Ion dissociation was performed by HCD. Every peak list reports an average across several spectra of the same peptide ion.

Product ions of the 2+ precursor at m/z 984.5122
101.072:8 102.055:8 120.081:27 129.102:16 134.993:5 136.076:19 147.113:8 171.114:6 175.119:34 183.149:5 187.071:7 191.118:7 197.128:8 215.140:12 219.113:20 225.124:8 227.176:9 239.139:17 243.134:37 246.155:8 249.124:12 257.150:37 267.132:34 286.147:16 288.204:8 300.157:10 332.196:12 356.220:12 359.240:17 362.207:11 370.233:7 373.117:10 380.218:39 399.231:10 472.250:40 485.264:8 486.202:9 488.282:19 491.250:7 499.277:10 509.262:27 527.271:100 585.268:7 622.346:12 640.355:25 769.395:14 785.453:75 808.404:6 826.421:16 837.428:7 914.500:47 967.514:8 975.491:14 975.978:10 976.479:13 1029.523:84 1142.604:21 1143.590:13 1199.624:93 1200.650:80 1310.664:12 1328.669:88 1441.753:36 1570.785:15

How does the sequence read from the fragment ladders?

Given a precursor m/z of 984.5122 and a charge of 2+, the neutral mass equals 1967.010 Da.

y ladder as read from the C-terminus, with water plus a proton (19.018) as the base:
y1 175.119: +156.101 = R
y2 288.204: +113.085 = L/I
y3 359.240: +71.036 = A
y4 488.282: +129.042 = E
y? 785.453: +297.171 = a stretch that the mass alone does not identify
y? 914.500: +129.047 = E
y? 1029.523: +115.023 = D
y? 1142.604: +113.081 = L/I
y? 1199.624: +57.020 = G
y? 1328.669: +129.045 = E
y? 1441.753: +113.084 = L/I
y? 1570.785: +129.032 = E
Step from the final y ion to the whole peptide (MH+): 397.23 = a stretch that the mass alone does not identify

b series, read from the N-terminus, starting from a proton (1.007):
b? 527.271: +526.264 = a stretch that the mass alone does not identify
b? 640.355: +113.084 = L/I
b? 769.395: +129.040 = E
b? 826.421: +57.026 = G

The steps fix [gap 397.23]ELEGLDE[gap 297.171]EALR, where a mass stands for residues that they leave open. L stands for leucine or isoleucine, which have the same mass.

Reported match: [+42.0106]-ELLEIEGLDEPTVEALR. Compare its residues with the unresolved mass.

The gap of 397.23 is [+42.0106]-ELL, calculated 397.221.
The gap of 297.171 is PTV, calculated 297.169.
The peptide's calculated mass is 1967.010 Da.

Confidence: high
Peak annotations:
m/z 175.119: y1
m/z 288.204: y2
m/z 359.240: y3
m/z 488.282: y4
m/z 785.453: y7
m/z 914.500: y8
m/z 1029.523: y9
m/z 1142.604: y10
m/z 1199.624: y11
m/z 1328.669: y12
m/z 1441.753: y13
m/z 1570.785: y14
m/z 527.271: b4
m/z 640.355: b5
m/z 769.395: b6
m/z 826.421: b7
m/z 1310.664: y12-H2O
m/z 267.132: b2-H2O
m/z 380.218: b3-H2O
m/z 509.262: b4-H2O
m/z 622.346: b5-H2O
m/z 808.404: b7-H2O
m/z 257.150: a2
m/z 370.233: a3
m/z 499.277: a4
m/z 171.114: GL internal
m/z 187.071: EG internal
m/z 215.140: LE-CO internal
m/z 225.124: LE-H2O internal
m/z 227.176: LL internal
m/z 243.134: LE internal
m/z 300.157: IEG internal
m/z 356.220: LLE internal
m/z 485.264: LEIE internal
m/z 102.055: E immonium
m/z 1143.590: y10 M+1